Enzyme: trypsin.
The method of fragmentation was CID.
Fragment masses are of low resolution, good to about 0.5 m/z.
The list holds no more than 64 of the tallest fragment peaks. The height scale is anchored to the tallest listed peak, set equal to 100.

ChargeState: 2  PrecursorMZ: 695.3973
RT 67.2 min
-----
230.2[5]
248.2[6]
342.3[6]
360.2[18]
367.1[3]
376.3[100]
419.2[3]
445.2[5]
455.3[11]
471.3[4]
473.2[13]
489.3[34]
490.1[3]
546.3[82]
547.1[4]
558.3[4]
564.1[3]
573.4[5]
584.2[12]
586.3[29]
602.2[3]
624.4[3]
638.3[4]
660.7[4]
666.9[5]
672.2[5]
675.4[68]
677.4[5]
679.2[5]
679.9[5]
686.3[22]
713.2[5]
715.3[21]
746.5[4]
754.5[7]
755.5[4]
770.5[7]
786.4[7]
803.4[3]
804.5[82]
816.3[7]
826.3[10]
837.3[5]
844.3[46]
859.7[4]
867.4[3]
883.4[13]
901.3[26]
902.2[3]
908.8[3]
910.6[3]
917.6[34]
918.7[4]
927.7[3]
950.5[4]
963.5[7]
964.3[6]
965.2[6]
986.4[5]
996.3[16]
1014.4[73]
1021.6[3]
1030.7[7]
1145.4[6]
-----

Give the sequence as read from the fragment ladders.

For the precursor at m/z 695.3973 in charge state 2+, the neutral mass is 1388.780 Da.

y series read C-terminus first; origin at water plus a proton (19.018):
y1 376.3: +357.3 = K(+229.16)
y2 489.3: +113.0 = L/I
y3 546.3: +57.0 = G
y4 675.4: +129.1 = E
y5 804.5: +129.1 = E
y6 917.6: +113.1 = L/I
y7 1030.7: +113.1 = L/I
Final y -> MH+: 359.1 = residues not identified by this step

b ions, from the N-terminus, starting at a proton (1.007):
b 360.2: +359.2 = residues not identified by this step
b 473.2: +113.0 = L/I
b 586.3: +113.1 = L/I
b 715.3: +129.0 = E
b 844.3: +129.0 = E
b 901.3: +57.0 = G
b 1014.4: +113.1 = L/I
From the end of the b ladder to the whole peptide (MH+, less water): 357.4 = K(+229.16)

Result: [359.2 Da]LLEEGLK[TMT6plex], incomplete where a mass is shown. L is written for L/I.

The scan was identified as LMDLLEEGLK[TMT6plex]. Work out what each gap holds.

LMD accounts for the 359.2 gap (calc. 359.151).
Calculated mass 1388.779 Da; observed 1388.780 Da.

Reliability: firm
Interpreted peaks: b3 360.2 | y1 376.3 | a4 445.2 | b4-H2O 455.3 | y2-H2O 471.3 | b4 473.2 | y2 489.3 | y3 546.3 | a5 558.3 | y8 2+ 573.4 | b5 586.3 | y4 675.4 | prec-H2O 2+ 686.3 | b6 715.3 | y5-H2O 786.4 | y5 804.5 | b7-H2O 826.3 | b7 844.3 | b8-H2O 883.4 | b8 901.3 | b8 isotope 902.2 | y6 917.6 | y6 isotope 918.7 | b9-H2O 996.3 | b9 1014.4 | y7 1030.7